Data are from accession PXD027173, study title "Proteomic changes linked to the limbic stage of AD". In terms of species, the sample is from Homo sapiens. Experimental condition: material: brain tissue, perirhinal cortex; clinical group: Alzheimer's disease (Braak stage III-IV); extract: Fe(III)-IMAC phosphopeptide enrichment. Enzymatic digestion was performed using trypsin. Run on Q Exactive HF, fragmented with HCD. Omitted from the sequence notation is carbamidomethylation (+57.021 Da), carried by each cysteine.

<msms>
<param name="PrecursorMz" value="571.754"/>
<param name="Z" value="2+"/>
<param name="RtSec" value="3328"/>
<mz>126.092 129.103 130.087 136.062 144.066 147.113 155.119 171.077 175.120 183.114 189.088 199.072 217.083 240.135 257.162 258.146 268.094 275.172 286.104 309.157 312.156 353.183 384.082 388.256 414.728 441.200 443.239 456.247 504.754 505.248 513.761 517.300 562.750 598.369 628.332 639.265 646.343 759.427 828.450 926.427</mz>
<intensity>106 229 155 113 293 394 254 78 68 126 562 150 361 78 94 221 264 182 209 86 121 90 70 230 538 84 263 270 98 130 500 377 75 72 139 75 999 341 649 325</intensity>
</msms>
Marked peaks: y5 at 646.343, y7-H3PO4 at 828.450, a2 at 189.088, y7-H3PO4(2+) at 414.728, y1 at 147.113, y4 at 517.300, b2 at 217.083, y6 at 759.427, y7 at 926.427, y3 at 388.256, y1-H2O at 129.103, y2-NH3 at 258.146, b3-H3PO4 at 286.104, y2 at 275.172, y1-NH3 at 130.087, b2-H2O at 199.072, y5-H2O at 628.332, y2-H2O at 257.162, p-H2O(2+) at 562.750, b3 at 384.082
Best hit: DTS[Phospho]LEELQK, probability 99%
Modified residues: phosphorylation on S3 | Share of listed intensity explained: 67% | Bond coverage: 7 of 8 | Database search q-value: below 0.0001 | Protein's organism: Homo sapiens | Stretches of unproven order: D1-T2